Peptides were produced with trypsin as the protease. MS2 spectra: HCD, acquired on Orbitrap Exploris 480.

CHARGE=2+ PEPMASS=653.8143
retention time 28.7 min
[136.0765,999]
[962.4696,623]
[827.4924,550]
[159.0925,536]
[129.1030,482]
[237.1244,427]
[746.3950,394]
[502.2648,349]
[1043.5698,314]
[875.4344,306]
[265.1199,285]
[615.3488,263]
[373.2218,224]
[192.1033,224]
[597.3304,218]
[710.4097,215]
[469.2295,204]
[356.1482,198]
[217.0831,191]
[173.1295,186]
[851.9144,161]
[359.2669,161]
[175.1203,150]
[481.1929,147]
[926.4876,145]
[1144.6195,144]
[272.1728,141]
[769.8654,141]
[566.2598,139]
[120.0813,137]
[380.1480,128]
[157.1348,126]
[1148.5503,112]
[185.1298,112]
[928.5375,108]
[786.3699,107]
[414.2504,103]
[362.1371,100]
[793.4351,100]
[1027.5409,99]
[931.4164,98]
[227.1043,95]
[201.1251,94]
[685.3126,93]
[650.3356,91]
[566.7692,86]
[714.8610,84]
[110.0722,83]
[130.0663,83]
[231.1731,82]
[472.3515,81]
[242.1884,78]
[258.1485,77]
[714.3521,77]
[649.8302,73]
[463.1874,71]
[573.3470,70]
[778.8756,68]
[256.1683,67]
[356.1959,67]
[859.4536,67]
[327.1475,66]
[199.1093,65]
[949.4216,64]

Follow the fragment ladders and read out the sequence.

Precursor record: m/z 653.8143 | charge 2+ | neutral mass 1305.614 Da.

Stepping through the y ions from the C-terminus, beginning from water plus a proton (19.018):
y1 175.1203: +156.1025 = R
y3 373.2218: +198.1015 = possibly P + T
y4 502.2648: +129.0430 = E
y5 615.3488: +113.0840 = L/I
y6 746.3950: +131.0462 = M
y7 875.4344: +129.0394 = E
y8 962.4696: +87.0352 = S
y9 1148.5503: +186.0807 = W
Last y ion to whole peptide (MH+): 158.07 = possibly A + S, or G + T

Together the steps give (158.07 Da)WSEMLE(198.1015 Da)R, with each open stretch written as its mass. L is written for L/I.

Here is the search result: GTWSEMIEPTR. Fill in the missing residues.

GT weighs 158.069, for the gap of 158.07.
PT weighs 198.100, for the gap of 198.1015.
Peptide mass: 1305.602 Da (calculated).

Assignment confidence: almost certain
Annotation: immonium W 159.09, y1 175.12, b3-H2O 327.15, y3-NH3 356.20, y3 373.22, y4 502.26, y9-NH3++ 566.26, y5 615.35, y6 746.40, y7 875.43, y8 962.47, y9 1148.55